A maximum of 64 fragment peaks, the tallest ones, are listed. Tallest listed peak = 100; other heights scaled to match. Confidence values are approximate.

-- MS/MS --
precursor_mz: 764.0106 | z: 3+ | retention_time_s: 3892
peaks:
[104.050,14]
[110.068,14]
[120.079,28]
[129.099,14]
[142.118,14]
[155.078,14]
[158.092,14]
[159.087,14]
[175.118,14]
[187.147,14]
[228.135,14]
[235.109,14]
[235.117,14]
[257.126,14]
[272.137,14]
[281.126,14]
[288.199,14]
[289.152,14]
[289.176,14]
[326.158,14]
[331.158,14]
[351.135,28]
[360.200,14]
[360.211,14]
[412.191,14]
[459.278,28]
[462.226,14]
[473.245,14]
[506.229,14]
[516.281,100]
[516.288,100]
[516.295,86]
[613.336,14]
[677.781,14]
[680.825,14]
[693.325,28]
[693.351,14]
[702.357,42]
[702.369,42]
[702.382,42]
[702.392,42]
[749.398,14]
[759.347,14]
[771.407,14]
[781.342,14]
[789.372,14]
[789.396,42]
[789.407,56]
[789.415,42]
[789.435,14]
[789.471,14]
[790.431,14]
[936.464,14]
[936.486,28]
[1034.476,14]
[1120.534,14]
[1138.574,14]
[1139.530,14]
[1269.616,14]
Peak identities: y1 +R = 175.118; y3 +AN = 360.200; y5 +GV = 516.288; y6 +W = 702.369; y7 +S = 789.396; y8 +F = 936.464; b12^2 = 677.781; y1-17 = 158.092; y2-17 = 272.137; y9-17 = 1034.476; b7-98 = 749.398; b9-98^2 = 462.226; internal GVA = 228.135; imm. M = 104.050; imm. F = 120.079
Sequence: LT[Phospho]GKHETSSMSDFSWGVANR (prob. 25%); or LTGKHETSS[Phospho]MSDFSWGVANR (prob. 20%); or LTGKHETS[Phospho]SMSDFSWGVANR (prob. 15%); or LTGKHETSSMS[Phospho]DFSWGVANR (prob. 15%); or other (prob. 25%)

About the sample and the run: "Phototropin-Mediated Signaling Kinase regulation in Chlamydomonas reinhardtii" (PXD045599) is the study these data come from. Sampled organism(s): Chlamydomonas reinhardtii. Protease for the digest: trypsin. Recorded on TripleTOF 5600.